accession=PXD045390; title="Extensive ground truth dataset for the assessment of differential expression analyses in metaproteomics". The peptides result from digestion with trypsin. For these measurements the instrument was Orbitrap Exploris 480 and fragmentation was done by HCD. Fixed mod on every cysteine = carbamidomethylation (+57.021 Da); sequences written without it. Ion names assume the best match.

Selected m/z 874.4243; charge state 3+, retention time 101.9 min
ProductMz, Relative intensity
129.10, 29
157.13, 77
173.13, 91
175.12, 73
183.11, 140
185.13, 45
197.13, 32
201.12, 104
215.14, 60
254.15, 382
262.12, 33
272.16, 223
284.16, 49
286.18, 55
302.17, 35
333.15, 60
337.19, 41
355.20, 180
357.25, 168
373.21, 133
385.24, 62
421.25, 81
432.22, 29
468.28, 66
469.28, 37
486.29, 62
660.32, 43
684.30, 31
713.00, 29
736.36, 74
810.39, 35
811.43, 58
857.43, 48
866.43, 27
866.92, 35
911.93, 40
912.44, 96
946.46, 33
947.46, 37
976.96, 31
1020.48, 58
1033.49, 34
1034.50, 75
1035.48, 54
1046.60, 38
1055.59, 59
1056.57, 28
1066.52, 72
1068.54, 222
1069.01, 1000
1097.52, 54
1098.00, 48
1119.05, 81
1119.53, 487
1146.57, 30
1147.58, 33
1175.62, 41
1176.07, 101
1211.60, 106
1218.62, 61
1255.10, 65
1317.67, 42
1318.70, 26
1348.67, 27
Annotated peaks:
175.12,y1
421.25,y3
736.36,y6
1035.48,y9
660.32,y11 2+
911.93,y16 2+
201.12,b2
272.16,b3
385.24,b4
486.29,b5
183.11,b2-H2O
254.15,b3-H2O
468.28,b5-H2O
1034.50,b20-H2O 2+
173.13,a2
357.25,a4
286.18,AIT internal
373.21,SAIT internal
Rank 1: ISAITPSEGFALDRQPSDEADVFR - fairly confident, 90%
Mods: none | Molecular formula: C114H177N31O40 | Theoretical neutral mass: 2620.2769 Da | Precursor mass error: -9.8 ppm | Share of listed intensity explained: 33% | Backbone bonds with an ion: 10 of 23